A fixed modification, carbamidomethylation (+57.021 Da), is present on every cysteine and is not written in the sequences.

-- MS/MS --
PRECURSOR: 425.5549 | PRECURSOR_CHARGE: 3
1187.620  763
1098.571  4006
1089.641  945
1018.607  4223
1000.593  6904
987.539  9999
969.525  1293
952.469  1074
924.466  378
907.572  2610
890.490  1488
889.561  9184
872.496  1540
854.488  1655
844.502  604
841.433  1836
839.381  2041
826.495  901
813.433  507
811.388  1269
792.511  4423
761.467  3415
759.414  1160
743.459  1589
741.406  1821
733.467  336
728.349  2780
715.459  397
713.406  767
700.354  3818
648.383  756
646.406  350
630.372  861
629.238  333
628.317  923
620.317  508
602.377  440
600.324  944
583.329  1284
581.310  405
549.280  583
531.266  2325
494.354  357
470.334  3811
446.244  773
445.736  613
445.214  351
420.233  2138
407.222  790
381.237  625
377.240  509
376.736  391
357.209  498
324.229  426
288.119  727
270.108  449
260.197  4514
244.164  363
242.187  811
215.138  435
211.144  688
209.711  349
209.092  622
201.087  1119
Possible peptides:
- SAEPPRS[Phospho]PLLK [0.95]
Elemental formula: C53H92N15O19P
Monoisotopic mass: 1273.6432 Da
Mass error: -0.2 ppm
Share of listed intensity explained: 50%
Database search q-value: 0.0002
Order not fixed by the main ion series: A2-E3, P5-S7, P8-L9, L10-K11
Identified fragments: 201.09 = int. AE, 211.14 = int. PL, 242.19 = y2-18, 260.20 = y2, 270.11 = b3-18, 288.12 = b3, 324.23 = int. PLL, 470.33 = y4, 620.32 = b6-18, 728.35 = int. PPRS[Phospho]PL, 792.51 = y7-98, 889.56 = y8-98, 890.49 = y7, 969.53 = y8-18, 987.54 = y8, 1018.61 = y9-98, 1089.64 = y10-98, 1098.57 = y9-18, 1187.62 = y10

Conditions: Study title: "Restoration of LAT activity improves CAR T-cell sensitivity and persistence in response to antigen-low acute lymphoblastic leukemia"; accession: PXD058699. Sampled organism(s): Homo sapiens. Proteins were cut into peptides with trypsin. Source instrument: Q Exactive HF-X. Fragment peaks have been charge-reduced to 1+ wherever their charge could be determined.